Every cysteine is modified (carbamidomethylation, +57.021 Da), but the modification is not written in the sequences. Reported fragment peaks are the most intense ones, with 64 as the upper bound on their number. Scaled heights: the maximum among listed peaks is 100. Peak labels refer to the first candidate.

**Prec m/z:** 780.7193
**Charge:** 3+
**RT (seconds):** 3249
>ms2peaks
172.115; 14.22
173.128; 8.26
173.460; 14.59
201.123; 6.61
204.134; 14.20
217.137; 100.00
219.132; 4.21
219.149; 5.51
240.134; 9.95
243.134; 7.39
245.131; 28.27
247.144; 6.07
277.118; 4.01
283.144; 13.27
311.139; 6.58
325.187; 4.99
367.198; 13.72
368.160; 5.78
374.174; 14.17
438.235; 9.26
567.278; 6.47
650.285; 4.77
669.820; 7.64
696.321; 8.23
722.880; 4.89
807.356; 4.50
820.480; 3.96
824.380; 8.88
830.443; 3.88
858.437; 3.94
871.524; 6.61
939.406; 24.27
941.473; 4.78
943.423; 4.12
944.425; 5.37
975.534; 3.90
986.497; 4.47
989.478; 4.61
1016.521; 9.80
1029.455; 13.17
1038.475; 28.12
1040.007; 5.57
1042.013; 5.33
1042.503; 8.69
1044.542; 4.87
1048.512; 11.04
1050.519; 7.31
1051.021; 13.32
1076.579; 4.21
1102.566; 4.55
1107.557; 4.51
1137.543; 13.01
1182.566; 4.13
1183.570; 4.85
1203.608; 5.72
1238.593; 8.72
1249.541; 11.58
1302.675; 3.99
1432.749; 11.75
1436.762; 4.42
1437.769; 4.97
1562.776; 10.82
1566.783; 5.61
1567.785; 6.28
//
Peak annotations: y2 (204.134), y3 (367.198), y4 (438.235), y5 (567.278), y6 (696.321), y7 (824.380), y8 (939.406), y9 (1038.475), y10 (1137.543), y11 (1238.593), y14 (1562.776), y18++ (1048.512), b2 (245.131), b3 (374.174), b5 (650.285), b8 (989.478), b9 (1102.566), b10 (1203.608), b11 (1302.675), y7-NH3 (807.356), y18-NH3++ (1040.007), a2 (217.137), internal-TV-CO (173.128), internal-TV (201.123), internal-IE (243.134), internal-EF (277.118), internal-PNI (325.187)
Suggested sequence: MIEFEKPNITVVDQEEAYGK (99%)
PTMs: none; Molecular formula: C104H162N24O35S; Monoisotopic mass: 2339.1355 Da; Error: +0.2 ppm; Intensity explained: 58%; Observed mass: 2339.136 Da; Order taken from the database: M1-I2, F4-E5, P7-N8, G19-K20

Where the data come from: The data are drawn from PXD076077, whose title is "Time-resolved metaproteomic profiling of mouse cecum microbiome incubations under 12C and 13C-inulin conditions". Peptides were produced with trypsin as the protease. The mass spectrometer used was Orbitrap Fusion, with HCD as the fragmentation method.